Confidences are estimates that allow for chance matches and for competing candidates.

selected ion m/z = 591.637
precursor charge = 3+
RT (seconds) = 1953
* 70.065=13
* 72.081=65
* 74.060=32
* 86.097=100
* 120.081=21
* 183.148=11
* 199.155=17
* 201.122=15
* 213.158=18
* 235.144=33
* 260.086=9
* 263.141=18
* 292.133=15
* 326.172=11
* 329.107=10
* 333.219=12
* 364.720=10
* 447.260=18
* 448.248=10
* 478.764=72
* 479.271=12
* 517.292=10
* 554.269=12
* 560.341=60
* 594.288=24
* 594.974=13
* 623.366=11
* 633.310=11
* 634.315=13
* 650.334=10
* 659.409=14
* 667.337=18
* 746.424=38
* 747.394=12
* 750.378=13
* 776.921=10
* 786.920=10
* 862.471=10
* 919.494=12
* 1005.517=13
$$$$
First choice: VYSGFLTSGDSVINSVK (confident)
Mods: none
Elemental formula: C79H125N19O27
Calculated monoisotopic mass: 1771.8992 Da
Bonds covered: 9 of 16
Source protein: Elongation factor G 1 (fusA, Q88QN8)
Position in protein: 347-363
Protein's organism: Pseudomonas putida
Precursor neutral mass: 1771.889 Da
Order taken from the database: V1-Y2, S3-F5, S8-S11, S15-V16
Fragment annotation: 74.060 y1++; 333.219 y3; 447.260 y4; 560.341 y5; 659.409 y6; 1005.517 y10; 263.141 b2; 554.269 b5; 667.337 b6; 364.720 y7-H2O++; 750.378 b7-H2O; 235.144 a2; 213.158 VI internal; 72.081 immonium V; 86.097 immonium L/I; 120.081 immonium F

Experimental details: Derived from Pseudomonas putida KT2440. Experimental condition: strain: KT2440; material: cell pellet; time: 10 hours. The digesting enzyme was trypsin. Note that the instrument was 6550 iFunnel Q-TOF LC/MS.